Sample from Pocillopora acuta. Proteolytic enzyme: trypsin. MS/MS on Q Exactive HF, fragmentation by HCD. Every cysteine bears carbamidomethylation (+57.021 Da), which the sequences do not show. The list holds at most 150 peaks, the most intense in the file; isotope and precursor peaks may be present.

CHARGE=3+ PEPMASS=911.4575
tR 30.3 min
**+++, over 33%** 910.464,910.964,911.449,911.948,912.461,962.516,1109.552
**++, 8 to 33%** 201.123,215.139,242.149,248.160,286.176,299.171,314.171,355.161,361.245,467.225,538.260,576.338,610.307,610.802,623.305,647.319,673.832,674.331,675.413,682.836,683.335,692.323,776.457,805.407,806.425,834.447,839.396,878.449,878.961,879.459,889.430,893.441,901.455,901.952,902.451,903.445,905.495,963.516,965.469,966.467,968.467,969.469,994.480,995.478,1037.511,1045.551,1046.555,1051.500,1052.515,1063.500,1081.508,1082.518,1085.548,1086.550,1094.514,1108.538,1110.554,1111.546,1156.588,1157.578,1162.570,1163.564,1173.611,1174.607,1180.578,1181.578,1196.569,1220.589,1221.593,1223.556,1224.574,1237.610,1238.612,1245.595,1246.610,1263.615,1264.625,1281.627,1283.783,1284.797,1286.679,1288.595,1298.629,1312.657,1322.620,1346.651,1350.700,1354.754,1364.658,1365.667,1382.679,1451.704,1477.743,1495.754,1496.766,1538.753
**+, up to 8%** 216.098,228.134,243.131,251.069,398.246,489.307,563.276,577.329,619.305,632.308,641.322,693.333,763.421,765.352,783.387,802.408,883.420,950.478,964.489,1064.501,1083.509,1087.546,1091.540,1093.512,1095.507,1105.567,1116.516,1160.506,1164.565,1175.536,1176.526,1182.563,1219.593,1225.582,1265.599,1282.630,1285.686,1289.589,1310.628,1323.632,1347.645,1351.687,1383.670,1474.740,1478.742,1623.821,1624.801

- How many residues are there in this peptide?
  25 residues.

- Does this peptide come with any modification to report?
  Yes, the peptide carries oxidation on M16.

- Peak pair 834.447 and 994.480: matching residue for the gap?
  gap=160.033; residue=cysteine (C) with carbamidomethylation; residue mass=160.031

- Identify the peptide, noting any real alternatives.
  GLQVVEHACSVTTLQM(ox)GETVSQITK
ID confidence: very strong, 99%

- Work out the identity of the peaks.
  internal VT: 201.123
internal TL: 215.139
internal SQ: 216.098
internal QV: 228.134
internal LQ: 242.149
y2: 248.160
b3: 299.171
y3: 361.245
b4: 398.246
y4: 489.307
y5: 576.338
y11-H2O++: 610.307
y11-NH3++: 610.802
y11++: 619.305
b12-H2O++: 632.308
b12++: 641.322
y6: 675.413
b13-H2O++: 682.836
b13-H2O++ 13C: 683.335
b7: 763.421
y7: 776.457
b8: 834.447
y8: 905.495
y9: 962.516
y9 13C: 963.516
b9: 994.480
b9 13C: 995.478
y10-CH4SO: 1045.551
y10-CH4SO 13C: 1046.555
b10-H2O: 1063.500
b10-H2O 13C: 1064.501
b10: 1081.508
b10 13C: 1082.518
y10-H2O: 1091.540
y10: 1109.552
y10 13C: 1110.554
b11-H2O: 1162.570
b11-H2O 13C: 1163.564
b11-H2O 13C2: 1164.565
y11-CH4SO: 1173.611
y11-CH4SO 13C: 1174.607
b11: 1180.578
b11 13C: 1181.578
y11-H2O: 1219.593
y11-NH3: 1220.589
y11-NH3 13C: 1221.593
y11: 1237.610
y11 13C: 1238.612
b12-H2O: 1263.615
b12-H2O 13C: 1264.625
b12: 1281.627
b12 13C: 1282.630
y12: 1350.700
b13-H2O: 1364.658
b13-H2O 13C: 1365.667
b13: 1382.679
b14-H2O: 1477.743
b14-H2O 13C: 1478.742
b14: 1495.754
b14 13C: 1496.766
b15: 1623.821

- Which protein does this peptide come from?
  methylmalonate-semialdehyde dehydrogenase (CoA acylating) (pdam_00018620, A0A3M6UJS4, Pocillopora damicornis), residues 136 to 160; number of other genes with the same peptide: 1.

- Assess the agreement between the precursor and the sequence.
  Theoretical m/z 911.4580; mass error -0.5 ppm.

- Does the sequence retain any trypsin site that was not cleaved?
  The peptide contains none.

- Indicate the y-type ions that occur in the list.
  y2, y3, y4, y5, y6, y7, y8, y9, y10, y11 and y12.